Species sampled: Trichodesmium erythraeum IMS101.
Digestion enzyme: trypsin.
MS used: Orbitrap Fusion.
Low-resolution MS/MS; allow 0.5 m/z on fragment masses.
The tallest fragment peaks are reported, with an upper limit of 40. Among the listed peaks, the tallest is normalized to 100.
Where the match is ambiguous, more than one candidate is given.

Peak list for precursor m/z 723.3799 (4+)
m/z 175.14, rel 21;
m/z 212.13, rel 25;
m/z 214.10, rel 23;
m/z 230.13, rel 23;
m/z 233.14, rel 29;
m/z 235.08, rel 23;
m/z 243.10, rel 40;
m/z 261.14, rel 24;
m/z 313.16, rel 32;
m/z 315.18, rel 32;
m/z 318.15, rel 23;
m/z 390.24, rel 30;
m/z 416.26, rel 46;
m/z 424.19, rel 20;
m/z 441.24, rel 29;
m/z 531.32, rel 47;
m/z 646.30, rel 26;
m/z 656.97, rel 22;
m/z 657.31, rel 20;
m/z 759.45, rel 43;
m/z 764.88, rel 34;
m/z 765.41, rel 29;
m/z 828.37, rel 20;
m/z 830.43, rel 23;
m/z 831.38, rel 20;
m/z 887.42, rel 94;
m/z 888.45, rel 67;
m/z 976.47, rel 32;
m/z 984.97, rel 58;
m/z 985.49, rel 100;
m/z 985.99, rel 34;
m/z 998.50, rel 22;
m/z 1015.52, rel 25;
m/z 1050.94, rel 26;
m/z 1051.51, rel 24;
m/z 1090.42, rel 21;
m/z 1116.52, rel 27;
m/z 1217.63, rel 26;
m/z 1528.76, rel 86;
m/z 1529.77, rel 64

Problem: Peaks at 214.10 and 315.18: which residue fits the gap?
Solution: Observed difference: 101.08. Matching residue: threonine (T). Residue mass: 101.05.

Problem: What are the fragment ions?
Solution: [(175.14, "y1"), (214.10, "b3"), (315.18, "b4"), (416.26, "y3"), (531.32, "y4"), (646.30, "y5"), (656.97, "y18+++"), (759.45, "y6"), (764.88, "y14++"), (828.37, "b16-H2O++"), (830.43, "y7"), (887.42, "y8"), (888.45, "y8 isotope"), (985.49, "y18++"), (998.50, "y9-NH3"), (1015.52, "y9"), (1050.94, "y19++"), (1116.52, "y10"), (1217.63, "y11"), (1528.76, "y14"), (1529.77, "y14 isotope")]

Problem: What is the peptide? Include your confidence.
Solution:
* GGVTSFLEMPNTKPLTTTQGALDDKLR (prob. 99%)

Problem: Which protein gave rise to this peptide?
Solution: Dihydroorotase, multifunctional complex type (Tery_2177, Q113B6), residues 89 to 115.

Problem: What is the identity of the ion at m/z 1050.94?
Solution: m/z 1050.94, ion y19++, the last 19 residues (MPNTKPLTTTQGALDDKLR), charge 2+.

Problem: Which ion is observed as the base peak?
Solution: Ion y18++ is the peak at m/z 985.49: the last 18 residues (PNTKPLTTTQGALDDKLR), charge 2+.

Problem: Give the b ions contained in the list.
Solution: b3 and b4.